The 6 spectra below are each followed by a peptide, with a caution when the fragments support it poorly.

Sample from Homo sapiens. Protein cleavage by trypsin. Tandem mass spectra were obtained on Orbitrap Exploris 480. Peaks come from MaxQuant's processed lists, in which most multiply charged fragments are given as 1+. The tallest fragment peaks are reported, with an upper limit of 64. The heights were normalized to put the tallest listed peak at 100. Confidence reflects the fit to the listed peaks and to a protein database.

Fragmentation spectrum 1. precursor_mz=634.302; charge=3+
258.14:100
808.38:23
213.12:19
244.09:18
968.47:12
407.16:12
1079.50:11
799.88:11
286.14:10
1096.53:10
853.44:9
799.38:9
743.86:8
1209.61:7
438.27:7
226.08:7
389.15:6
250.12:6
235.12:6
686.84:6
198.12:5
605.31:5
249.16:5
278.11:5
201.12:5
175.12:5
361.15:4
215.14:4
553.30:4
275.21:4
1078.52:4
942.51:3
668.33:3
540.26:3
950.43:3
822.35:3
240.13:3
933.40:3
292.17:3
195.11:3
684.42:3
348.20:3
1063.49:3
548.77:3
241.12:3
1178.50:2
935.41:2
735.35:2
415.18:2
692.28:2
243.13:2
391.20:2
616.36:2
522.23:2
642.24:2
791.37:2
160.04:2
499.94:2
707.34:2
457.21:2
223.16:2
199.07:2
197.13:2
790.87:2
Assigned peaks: int(IE-CO) (215.14); int(EN-H2O) (226.08); int(IE) (243.13); int(EN) (244.09); int(NY-CO) (250.12); a2 (258.14); y2 (275.21); int(NY) (278.11); b2 (286.14); int(YK) (292.17); int(ENY-H2O) (389.15); int(NYI) (391.20); int(ENY) (407.16); b3 (415.18); y3 (438.27); y9-NH3 2+ (540.26); y9 2+ (548.77); y4 (553.30); y10 2+ (605.31); y5 (668.33); y11 2+ (686.84); b5 (692.28); y12-NH3 2+ (735.35); y12 2+ (743.86); y13-H2O 2+ (799.38); y13-NH3 2+ (799.88); y13 2+ (808.38); y7 (853.44); y8 (968.47); y9-H2O (1078.52); y9-NH3 (1079.50); y9 (1096.53); y10 (1209.61)
Proposed sequence: [Carbamidomethyl]-DIENYIQDGKDDYKK
Reliability: toss-up
Other contenders: D[Carbamidomethyl]IENYIQDGKDDYKK [long shot]
The peaks do not settle the modification site.
Precursor neutral mass: 1899.884 Da

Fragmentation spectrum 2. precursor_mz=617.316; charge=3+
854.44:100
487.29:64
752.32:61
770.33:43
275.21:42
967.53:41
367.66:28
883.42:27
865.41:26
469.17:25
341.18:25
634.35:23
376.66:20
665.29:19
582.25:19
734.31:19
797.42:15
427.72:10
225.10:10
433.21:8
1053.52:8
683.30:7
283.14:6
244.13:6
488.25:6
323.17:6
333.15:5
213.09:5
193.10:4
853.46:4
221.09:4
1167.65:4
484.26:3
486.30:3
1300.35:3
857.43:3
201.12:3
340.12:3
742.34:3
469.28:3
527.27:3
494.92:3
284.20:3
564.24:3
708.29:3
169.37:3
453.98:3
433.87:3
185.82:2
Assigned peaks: int(GY-CO) (193.10); int(SL) (201.12); int(PN[Deamidated]) (213.09); int(GY) (221.09); b2 (225.10); int(N[Deamidated]K) (244.13); y2 (275.21); int(LLG) (284.20); b6-H2O 2+ (333.15); b3 (340.12); int(PN[Deamidated]K) (341.18); b7-H2O 2+ (376.66); y7 2+ (427.72); b8-H2O 2+ (433.21); b4 (469.17); y4-H2O (469.28); y8 2+ (484.26); y4 (487.29); int(FPN[Deamidated]K) (488.25); b10 2+ (527.27); b5-H2O (564.24); b5 (582.25); y5 (634.35); b6-H2O (665.29); b6 (683.30); a7 (742.34); b7-H2O (752.32); b7 (770.33); y6 (797.42); y7 (854.44); b8-H2O (865.41); b8 (883.42); y8 (967.53); b10 (1053.52); y10 (1167.65)
Proposed sequence: HSDELTSLLGYFPN[Deamidated]KK
Reliability: very likely
Modifications: deamidation on N14
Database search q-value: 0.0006
Source protein: DNA repair protein RAD50 (RAD50, Q92878)
Precursor neutral mass: 1848.926 Da
Stretches of unproven order: H1-S2, P13-N14

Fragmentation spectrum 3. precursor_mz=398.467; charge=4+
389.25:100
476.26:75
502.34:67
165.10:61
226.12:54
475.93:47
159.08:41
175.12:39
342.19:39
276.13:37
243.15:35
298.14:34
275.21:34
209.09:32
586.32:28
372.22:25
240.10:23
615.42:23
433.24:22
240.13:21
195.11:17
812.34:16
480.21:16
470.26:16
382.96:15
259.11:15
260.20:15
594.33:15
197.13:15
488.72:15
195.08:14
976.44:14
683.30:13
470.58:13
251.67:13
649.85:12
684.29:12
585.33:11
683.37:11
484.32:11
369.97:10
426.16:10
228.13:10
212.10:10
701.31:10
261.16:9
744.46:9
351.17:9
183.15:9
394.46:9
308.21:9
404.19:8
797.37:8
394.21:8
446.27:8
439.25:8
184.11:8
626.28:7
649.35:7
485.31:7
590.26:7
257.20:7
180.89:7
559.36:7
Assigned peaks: y4 2+ (251.67); y2-H2O (257.20); b2-NH3 (259.11); y2 (275.21); b2 (276.13); y5 2+ (308.21); b5-NH3 2+ (351.17); y3-NH3 (372.22); y3 (389.25); prec-NH3 4+ (394.21); prec-NH3 4+ 13C (394.46); b3 (404.19); y10 3+ (439.25); b7-NH3 2+ (480.21); y4-H2O (484.32); y4-NH3 (485.31); b7 2+ (488.72); y4 (502.34); y9-H2O 2+ (585.33); y9 2+ (594.33); y5 (615.42); y10-H2O 2+ (649.35); y10-NH3 2+ (649.85); y6 (744.46); b7 (976.44)
Proposed sequence: FQQEK[Carbamidomethyl]EELINKK
Reliability: toss-up
Other contenders: FQQE[Carbamidomethyl]KEELINKK [toss-up]; FQQEKE[Carbamidomethyl]ELINKK [long shot]
The peaks do not settle the modification site.
Source protein: DNA repair protein RAD50 (RAD50, Q92878)
Precursor neutral mass: 1589.839 Da

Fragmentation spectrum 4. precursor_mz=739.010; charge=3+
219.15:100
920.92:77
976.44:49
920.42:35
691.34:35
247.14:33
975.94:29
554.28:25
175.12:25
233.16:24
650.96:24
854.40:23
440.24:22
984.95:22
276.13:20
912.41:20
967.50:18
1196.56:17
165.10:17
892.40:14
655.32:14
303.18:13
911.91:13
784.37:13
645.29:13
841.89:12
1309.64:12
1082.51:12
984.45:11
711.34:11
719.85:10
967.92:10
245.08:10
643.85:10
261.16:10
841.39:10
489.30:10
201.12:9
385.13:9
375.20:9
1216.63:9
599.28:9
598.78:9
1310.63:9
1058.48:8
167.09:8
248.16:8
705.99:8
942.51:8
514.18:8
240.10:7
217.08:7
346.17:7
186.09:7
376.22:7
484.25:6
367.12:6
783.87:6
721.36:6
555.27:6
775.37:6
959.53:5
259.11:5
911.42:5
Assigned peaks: y1 (175.12); int(QG) (186.09); int(TD) (217.08); a2 (219.15); int(DE) (245.08); b2 (247.14); int(FQ) (276.13); y2 (303.18); y5 2+ (346.17); b3 (375.20); y3 (440.24); y7 2+ (484.25); y4 (554.28); y9 2+ (598.78); y9 2+ 13C (599.28); y10 2+ (655.32); y5 (691.34); y17 3+ (705.99); y11-NH3 2+ (711.34); y11 2+ (719.85); y12-H2O 2+ (775.37); y12 2+ (784.37); y13 2+ (841.89); y6 (854.40); y14 2+ (892.40); y15-H2O 2+ (911.91); y15-NH3 2+ (912.41); y15 2+ (920.92); y7 (967.50); y16-H2O 2+ (975.94); y16-NH3 2+ (976.44); y16 2+ (984.95); y17 2+ (1058.48); y8 (1082.51); y9 (1196.56); y10 (1309.64)
Proposed sequence: VFQGTDEQ[Deamidated]LNDLYHNHQR
Reliability: near certain
Modifications: deamidation on Q8
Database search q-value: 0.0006
Source protein: DNA repair protein RAD50 (RAD50, Q92878)
Precursor neutral mass: 2214.008 Da
Stretches of unproven order: none

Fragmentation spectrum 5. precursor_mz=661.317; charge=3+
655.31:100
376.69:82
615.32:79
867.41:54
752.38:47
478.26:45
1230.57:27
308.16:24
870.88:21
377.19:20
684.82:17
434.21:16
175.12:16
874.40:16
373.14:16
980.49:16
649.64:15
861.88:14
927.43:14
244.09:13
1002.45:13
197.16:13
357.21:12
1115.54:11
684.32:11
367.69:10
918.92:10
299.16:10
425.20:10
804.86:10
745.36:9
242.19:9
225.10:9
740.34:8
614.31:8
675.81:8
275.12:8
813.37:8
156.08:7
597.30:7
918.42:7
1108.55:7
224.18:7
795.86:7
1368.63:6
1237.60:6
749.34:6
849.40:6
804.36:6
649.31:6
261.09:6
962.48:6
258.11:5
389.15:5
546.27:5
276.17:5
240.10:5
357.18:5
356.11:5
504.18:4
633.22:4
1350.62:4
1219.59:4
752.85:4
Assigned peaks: y1 (175.12); b2-H2O (224.18); int(QE-H2O) (240.10); b2 (242.19); int(DQ) (244.09); int(QE) (258.11); int(EM) (261.09); int(HH) (275.12); y2 (276.17); y5-H2O 2+ (299.16); y5 2+ (308.16); int(LDQ) (357.18); b3 (357.21); y6-H2O 2+ (367.69); int(DQE) (373.14); y6 2+ (376.69); int(QEM) (389.15); y7-H2O 2+ (425.20); y7 2+ (434.21); y4 (478.26); int(DQEM) (504.18); y9-NH3 2+ (546.27); y5-H2O (597.30); b5 (614.31); y5 (615.32); prec-H2O 3+ (655.31); b11 2+ (684.32); y11 2+ (684.82); y12-H2O 2+ (740.34); b6 (745.36); y12 2+ (749.34); y6 (752.38); b12 2+ (752.85); y13-H2O 2+ (804.36); y13-NH3 2+ (804.86); y13 2+ (813.37); y7-H2O (849.40); y14-H2O 2+ (861.88); y7 (867.41); y14 2+ (870.88); b7 (874.40); y15-H2O 2+ (918.42); y15-H2O 2+ 13C (918.92); y15 2+ (927.43); y8-H2O (962.48); y8 (980.49); b8 (1002.45); y9 (1108.55); b9 (1115.54); y10-H2O (1219.59); b10 (1230.57); y10 (1237.60); y11 (1368.63)
Proposed sequence: KLDQEMEQLN[Deamidated]HHTTTR
Reliability: near certain
Modifications: deamidation on N10
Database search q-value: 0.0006
Source protein: DNA repair protein RAD50 (RAD50, Q92878)
Precursor neutral mass: 1980.929 Da
Stretches of unproven order: none

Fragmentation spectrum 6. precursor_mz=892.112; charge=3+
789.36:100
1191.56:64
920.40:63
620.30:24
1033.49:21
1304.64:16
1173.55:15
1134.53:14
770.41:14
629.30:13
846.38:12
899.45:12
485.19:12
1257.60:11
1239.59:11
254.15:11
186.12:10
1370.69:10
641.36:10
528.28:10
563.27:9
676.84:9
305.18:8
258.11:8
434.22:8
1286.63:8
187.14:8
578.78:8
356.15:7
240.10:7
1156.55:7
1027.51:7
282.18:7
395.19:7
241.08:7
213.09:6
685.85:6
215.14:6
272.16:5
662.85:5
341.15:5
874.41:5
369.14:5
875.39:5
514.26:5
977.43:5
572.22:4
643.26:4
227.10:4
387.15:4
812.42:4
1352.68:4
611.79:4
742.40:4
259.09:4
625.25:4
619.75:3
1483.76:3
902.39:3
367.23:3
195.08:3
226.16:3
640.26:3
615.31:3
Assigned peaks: int(TL-CO) (187.14); int(TL) (215.14); int(PE) (227.10); int(EQ-H2O) (240.10); int(EE-H2O) (241.08); int(LGT-H2O) (254.15); int(EQ) (258.11); int(EE) (259.09); int(LGT) (272.16); b2-NH3 (282.18); y3 (305.18); int(PEE) (356.15); int(EEQ-H2O) (369.14); int(EEQ) (387.15); y7 2+ (395.19); y4 (434.22); int(PEEE) (485.19); b8 2+ (514.26); b4 (528.28); y5 (563.27); int(PEEES) (572.22); b9 2+ (578.78); b10-H2O 2+ (620.30); b10 2+ (629.30); b5 (641.36); int(PEEESA) (643.26); b11-H2O 2+ (676.84); b11 2+ (685.85); b6 (770.41); y7 (789.36); b14-H2O 2+ (812.42); b7 (899.45); y8-H2O (902.39); y8 (920.40); b8 (1027.51); y9 (1033.49); y10 (1134.53); b9 (1156.55); y11-H2O (1173.55); y11 (1191.56); b10-H2O (1239.59); b10 (1257.60); y12-H2O (1286.63); y12 (1304.64); b11-H2O (1352.68); b11 (1370.69); b12 (1483.76)
Proposed sequence: LK[Carbamidomethyl]NDIEEQETLLGTIMPEEESAK
Reliability: likely
Precursor neutral mass: 2673.314 Da